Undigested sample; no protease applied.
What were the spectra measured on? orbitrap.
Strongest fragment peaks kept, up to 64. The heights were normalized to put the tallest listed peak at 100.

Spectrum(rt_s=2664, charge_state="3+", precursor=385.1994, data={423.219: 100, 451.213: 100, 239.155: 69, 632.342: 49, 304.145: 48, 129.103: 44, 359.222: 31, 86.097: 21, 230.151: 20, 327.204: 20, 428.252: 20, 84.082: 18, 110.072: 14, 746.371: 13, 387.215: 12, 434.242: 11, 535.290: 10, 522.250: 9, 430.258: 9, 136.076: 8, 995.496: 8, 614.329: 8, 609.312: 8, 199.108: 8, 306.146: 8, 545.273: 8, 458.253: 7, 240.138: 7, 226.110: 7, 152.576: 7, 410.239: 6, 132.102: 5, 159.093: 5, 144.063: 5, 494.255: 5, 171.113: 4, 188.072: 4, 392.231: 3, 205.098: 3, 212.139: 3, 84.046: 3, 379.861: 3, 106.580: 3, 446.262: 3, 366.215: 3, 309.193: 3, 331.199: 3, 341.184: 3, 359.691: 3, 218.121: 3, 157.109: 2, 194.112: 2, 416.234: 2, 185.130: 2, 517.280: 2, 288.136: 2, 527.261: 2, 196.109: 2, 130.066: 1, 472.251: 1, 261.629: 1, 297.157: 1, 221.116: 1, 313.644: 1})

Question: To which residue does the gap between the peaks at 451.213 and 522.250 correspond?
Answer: Subtraction gives 71.037, which matches the residue mass of alanine (A) (71.037).

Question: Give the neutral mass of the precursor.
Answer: (m/z − 1.00728) × 3 = 1152.576 Da.

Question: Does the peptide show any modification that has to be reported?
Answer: Yes, this peptide carries oxidation on M2.

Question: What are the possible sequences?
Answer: RM(ox)FAPTKTW
Confidence: firm

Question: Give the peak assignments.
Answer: 84.082 immonium K-NH3; 144.063 b2-NH3(2+); 152.576 b2(2+); 159.093 immonium W; 171.113 int(PT-CO); 199.108 int(PT); 205.098 y1; 212.139 int(TK-H2O); 226.110 b3(2+); 230.151 int(TK); 261.629 b4(2+); 288.136 y2-H2O; 304.145 b2; 306.146 y2; 309.193 int(PTK-H2O); 327.204 int(PTK); 331.199 int(TKT); 387.215 b3-CH4SO; 416.234 y3-H2O; 423.219 a3; 428.252 int(PTKT); 434.242 y3; 451.213 b3; 458.253 b4-CH4SO; 494.255 a4; 517.280 y4-H2O; 522.250 b4; 535.290 y4; 614.329 y5-H2O; 632.342 y5